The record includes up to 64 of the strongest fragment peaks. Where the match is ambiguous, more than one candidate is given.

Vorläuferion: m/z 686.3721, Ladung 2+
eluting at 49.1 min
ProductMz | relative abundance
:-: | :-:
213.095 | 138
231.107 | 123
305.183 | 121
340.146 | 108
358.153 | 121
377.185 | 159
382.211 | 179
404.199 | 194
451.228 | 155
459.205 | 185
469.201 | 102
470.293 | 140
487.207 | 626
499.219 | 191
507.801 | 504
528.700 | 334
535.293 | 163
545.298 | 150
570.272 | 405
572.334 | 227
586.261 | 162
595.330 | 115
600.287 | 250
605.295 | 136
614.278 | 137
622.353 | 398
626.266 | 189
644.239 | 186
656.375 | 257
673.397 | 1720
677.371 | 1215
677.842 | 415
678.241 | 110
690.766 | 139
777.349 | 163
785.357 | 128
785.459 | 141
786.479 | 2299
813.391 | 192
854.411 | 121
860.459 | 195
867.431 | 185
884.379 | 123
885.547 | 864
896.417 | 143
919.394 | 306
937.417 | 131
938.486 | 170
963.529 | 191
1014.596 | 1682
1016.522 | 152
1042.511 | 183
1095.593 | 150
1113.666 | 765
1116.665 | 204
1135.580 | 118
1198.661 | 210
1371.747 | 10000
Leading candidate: EEVEVLKEQIR, probability 0.99
Mods: none | Molecular formula: C59H102N16O21 | Share of listed intensity explained: 73% | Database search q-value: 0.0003 | Source protein: TSC22 domain family protein 4 (TSC22D4, Q9Y3Q8) | Residues: 339-349 | Protein's organism: Homo sapiens | Measured neutral mass: 1370.730 Da | Residues whose order the peaks leave open: E8-R11
Matched peaks:
545.298 y4
673.397 y5
786.479 y6
885.547 y7
1014.596 y8
507.801 y8^2
1113.666 y9
487.207 b4
586.261 b5
656.375 y5-NH3
340.146 b3-H2O
469.201 b4-H2O
938.486 b8-H2O
459.205 a4
677.371 parent-H2O^2
1371.747 parent
470.293 int(EVLK)

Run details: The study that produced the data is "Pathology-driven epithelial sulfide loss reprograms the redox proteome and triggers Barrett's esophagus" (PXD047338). Sampled organism(s): Homo sapiens. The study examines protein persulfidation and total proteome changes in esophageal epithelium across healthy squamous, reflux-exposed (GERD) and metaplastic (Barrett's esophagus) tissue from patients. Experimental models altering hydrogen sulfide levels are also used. Conditions of this sample: material: esophageal biopsy. For digestion, trypsin was used. Spectra were acquired on timsTOF Pro 2.